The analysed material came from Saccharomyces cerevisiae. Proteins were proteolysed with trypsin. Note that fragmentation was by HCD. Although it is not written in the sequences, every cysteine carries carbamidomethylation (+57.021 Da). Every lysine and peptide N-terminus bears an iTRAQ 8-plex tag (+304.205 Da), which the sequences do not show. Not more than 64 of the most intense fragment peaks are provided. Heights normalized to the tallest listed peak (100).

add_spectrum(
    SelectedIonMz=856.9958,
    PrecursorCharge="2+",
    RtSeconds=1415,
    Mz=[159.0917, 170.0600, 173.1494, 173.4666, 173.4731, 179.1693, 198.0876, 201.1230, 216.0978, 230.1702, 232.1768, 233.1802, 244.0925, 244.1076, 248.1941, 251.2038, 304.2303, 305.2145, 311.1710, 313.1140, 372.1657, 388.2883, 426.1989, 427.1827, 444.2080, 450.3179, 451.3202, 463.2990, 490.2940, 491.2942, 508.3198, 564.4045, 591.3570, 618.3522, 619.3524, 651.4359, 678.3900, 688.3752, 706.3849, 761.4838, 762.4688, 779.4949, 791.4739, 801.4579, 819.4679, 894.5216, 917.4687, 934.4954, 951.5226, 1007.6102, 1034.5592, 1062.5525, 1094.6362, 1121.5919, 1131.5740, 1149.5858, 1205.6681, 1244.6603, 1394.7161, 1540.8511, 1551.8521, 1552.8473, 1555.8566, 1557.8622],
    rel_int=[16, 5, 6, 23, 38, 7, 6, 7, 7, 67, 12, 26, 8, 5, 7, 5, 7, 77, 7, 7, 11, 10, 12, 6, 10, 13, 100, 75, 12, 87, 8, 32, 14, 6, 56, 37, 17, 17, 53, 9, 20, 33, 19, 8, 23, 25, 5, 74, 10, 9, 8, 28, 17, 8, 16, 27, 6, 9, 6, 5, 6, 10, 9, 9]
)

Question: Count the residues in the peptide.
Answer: Length: 9 residues.

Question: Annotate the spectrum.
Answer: 451.32 = y1 +K; 564.40 = y2 +I; 651.44 = y3 +S; 779.49 = y4 +Q; 894.52 = y5 +D; 1007.61 = y6 +L; 1094.64 = y7 +S; 491.29 = b1 +W; 619.35 = b2 +Q; 706.38 = b3 +S; 819.47 = b4 +L; 934.50 = b5 +D; 1062.55 = b6 +Q; 1149.59 = b7 +S; 761.48 = y4-H2O; 762.47 = y4-NH3; 1205.67 = y8-NH3; 688.38 = b3-H2O; 801.46 = b4-H2O; 917.47 = b5-NH3; 1131.57 = b7-H2O; 1244.66 = b8-H2O; 463.30 = a1; 591.36 = a2; 678.39 = a3; 791.47 = a4; 1034.56 = a6; 1121.59 = a7; 198.09 = internal QS-H2O; 201.12 = internal SL; 216.10 = internal QS; 244.09 = internal DQ; 444.21 = internal QSLD; 159.09 = imm. W; 305.21 = whole tag

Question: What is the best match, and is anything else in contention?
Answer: WQSLDQSIK
Posterior probability: 0.99